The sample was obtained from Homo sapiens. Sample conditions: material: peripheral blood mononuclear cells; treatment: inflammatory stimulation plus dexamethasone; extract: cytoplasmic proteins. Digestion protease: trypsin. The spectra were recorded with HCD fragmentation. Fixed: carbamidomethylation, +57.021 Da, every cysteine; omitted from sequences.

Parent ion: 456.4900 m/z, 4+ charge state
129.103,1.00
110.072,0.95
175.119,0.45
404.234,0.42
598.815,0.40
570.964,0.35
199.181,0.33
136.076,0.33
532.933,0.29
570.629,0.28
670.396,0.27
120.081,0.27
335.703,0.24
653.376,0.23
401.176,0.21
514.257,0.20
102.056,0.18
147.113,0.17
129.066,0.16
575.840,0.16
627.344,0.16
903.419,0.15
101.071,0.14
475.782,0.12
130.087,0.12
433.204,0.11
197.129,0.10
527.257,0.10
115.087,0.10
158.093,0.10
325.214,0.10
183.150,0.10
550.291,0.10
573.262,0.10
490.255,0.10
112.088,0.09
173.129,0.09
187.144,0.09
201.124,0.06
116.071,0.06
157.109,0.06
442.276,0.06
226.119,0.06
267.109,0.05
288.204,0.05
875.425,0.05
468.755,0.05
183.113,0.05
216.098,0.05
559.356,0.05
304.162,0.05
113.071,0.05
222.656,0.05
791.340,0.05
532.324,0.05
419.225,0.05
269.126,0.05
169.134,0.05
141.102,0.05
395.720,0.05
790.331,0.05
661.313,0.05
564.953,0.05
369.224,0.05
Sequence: LIERDPYEHPERLR
Assignment confidence: 90%
Mods: none | Share of listed intensity explained: 56% | Protein: Tyrosine-protein phosphatase non-receptor type 23 (PTPN23, Q9H3S7) | Position in protein: 1159-1172 | Order not fixed by the main ion series: E3-D5, P10-E11
Matched peaks: 110.072 -> immonium H, 175.119 -> y1, 404.234 -> y6 2+, 598.815 -> y9 2+, 570.964 -> y13 3+ 13C, 199.181 -> a2, 136.076 -> immonium Y, 532.933 -> y12 3+, 570.629 -> y13 3+, 670.396 -> y5, 335.703 -> y5 2+, 653.376 -> y5-NH3, 401.176 -> int ERD, 102.056 -> immonium E, 627.344 -> b5, 158.093 -> y1-NH3, 550.291 -> y8 2+, 112.088 -> immonium R-NH3, 157.109 -> y1-H2O, 267.109 -> int EH, 288.204 -> y2, 468.755 -> y7 2+, 222.656 -> y3 2+, 395.720 -> y6-NH3 2+